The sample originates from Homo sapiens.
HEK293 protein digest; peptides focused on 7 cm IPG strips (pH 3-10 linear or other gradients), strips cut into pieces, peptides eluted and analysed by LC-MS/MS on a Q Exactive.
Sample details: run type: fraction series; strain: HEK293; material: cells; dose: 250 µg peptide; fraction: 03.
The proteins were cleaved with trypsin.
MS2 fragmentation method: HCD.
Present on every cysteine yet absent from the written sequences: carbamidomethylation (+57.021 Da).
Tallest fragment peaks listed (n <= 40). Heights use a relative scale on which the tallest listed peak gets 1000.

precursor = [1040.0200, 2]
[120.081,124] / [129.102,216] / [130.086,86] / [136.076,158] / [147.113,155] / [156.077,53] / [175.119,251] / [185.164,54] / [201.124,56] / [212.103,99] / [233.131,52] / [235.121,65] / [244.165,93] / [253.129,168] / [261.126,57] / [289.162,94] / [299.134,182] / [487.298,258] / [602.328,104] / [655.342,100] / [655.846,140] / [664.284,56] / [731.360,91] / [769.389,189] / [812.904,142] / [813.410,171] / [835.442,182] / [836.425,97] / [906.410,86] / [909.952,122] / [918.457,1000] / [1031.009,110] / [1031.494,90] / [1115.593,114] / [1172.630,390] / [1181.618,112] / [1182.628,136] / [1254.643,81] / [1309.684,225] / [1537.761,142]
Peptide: LEPNSPMHGGTLLEDVVGGR as its M+1 isotope
Assignment confidence: 90%
Modified residues: none
Formula: C88H144N26O30S
Calculated monoisotopic mass: 2077.0262 Da
Protein match: HAUS augmin-like complex subunit 6 (HAUS6, Q7Z4H7)
Taxon: Homo sapiens
Observed mass: 2078.025 Da (M+1 peak)
Order not shown by the fragments: L1-E2, P3-N4, P6-M7, G10-L13
Fragment matches: y_1+ (175.119), internal PN (212.103), y_3+ (289.162), internal PNS (299.134), y_5+ (487.298), y_6+ (602.328), y_13++ (655.342), y_13++ 13C (655.846), internal PNSPMH (664.284), y_7+ (731.360), y_15++ (769.389), y_16++ (812.904), y_16++ 13C (813.410), b_8+ (906.410), y_18-NH3++ (909.952), y_18++ (918.457), prec-NH3++ (1031.009), y_11+ (1115.593), y_12+ (1172.630), y_13+ (1309.684), y_15+ (1537.761)